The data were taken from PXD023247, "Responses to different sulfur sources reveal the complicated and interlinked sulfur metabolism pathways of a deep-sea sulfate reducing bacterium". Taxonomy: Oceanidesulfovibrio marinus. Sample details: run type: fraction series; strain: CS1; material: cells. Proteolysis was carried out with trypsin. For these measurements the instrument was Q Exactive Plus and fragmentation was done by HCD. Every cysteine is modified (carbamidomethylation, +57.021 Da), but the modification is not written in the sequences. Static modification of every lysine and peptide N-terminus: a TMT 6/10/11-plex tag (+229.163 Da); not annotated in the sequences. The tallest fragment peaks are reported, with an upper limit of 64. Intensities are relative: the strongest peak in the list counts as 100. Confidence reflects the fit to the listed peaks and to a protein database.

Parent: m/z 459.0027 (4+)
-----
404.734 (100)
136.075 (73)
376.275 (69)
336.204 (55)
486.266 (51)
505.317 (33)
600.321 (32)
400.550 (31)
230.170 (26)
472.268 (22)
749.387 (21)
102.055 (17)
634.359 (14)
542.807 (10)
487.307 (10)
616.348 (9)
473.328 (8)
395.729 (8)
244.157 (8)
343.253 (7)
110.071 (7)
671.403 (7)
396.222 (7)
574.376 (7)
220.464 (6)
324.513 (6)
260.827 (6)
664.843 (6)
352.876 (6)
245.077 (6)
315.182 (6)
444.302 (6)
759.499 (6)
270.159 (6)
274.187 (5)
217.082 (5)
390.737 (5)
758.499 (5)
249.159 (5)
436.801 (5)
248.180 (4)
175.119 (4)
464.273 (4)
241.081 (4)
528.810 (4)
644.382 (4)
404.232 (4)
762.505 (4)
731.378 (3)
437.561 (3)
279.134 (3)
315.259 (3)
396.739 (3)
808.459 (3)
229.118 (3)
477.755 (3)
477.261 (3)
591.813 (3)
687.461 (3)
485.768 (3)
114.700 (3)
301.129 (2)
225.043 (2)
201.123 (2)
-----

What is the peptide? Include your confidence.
{"RLGDHYLDEEK": "99%"}

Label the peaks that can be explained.
102.055 [imm. E], 110.071 [imm. H], 136.075 [imm. Y], 201.123 [internal-LD-28], 217.082 [internal-DE-28], 229.118 [internal-LD], 230.170 [cleaved tag], 244.157 [y2-18^2], 245.077 [internal-DE], 270.159 [b5^3], 301.129 [internal-HY], 324.513 [b6^3], 336.204 [b4^2], 376.275 [y1], 395.729 [b5-18^2], 396.222 [b5-17^2], 400.550 [b8^3], 404.734 [b5^2], 477.261 [b6-18^2], 477.755 [b6-17^2], 486.266 [b6^2], 487.307 [y2-18], 505.317 [y2], 542.807 [b7^2], 591.813 [b8-17^2], 600.321 [b8^2], 616.348 [y3-18], 634.359 [y3], 664.843 [b9^2], 671.403 [b4], 731.378 [y4-18], 749.387 [y4], 808.459 [b5]

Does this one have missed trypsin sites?
Total missed: 1 (after R1).

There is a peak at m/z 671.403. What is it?
m/z 671.403 is b4: the first 4 residues (RLGD), charge 1+.

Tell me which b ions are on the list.
b4, b5, b6, b7, b8 and b9.

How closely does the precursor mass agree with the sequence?
Against the calculated m/z of 459.0031, the error is -0.9 ppm.